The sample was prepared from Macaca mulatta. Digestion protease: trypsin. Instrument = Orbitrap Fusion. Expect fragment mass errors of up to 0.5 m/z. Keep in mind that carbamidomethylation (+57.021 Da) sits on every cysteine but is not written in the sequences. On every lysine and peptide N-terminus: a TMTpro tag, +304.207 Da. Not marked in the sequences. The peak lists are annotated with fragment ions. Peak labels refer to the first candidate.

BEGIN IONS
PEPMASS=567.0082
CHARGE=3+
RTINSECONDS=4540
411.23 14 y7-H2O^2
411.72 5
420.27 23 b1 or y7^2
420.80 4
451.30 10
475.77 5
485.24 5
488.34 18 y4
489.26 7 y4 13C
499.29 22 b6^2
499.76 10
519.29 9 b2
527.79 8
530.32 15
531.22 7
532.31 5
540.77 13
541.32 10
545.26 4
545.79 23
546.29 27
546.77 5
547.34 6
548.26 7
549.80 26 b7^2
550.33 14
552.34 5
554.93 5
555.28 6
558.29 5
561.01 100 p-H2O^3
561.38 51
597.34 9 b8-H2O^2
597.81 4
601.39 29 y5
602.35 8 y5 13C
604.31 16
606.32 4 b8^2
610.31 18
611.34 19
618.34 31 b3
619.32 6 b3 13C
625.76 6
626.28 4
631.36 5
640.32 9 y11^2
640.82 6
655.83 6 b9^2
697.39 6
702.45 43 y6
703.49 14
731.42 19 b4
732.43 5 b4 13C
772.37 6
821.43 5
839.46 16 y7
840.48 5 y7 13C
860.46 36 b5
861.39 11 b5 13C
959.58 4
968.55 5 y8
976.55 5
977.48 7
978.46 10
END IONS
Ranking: {"DVVLEHTIVTLR": 0.99}
Error: +1.6 ppm | Bonds covered: 9 of 11 | Order taken from the database: T10-R12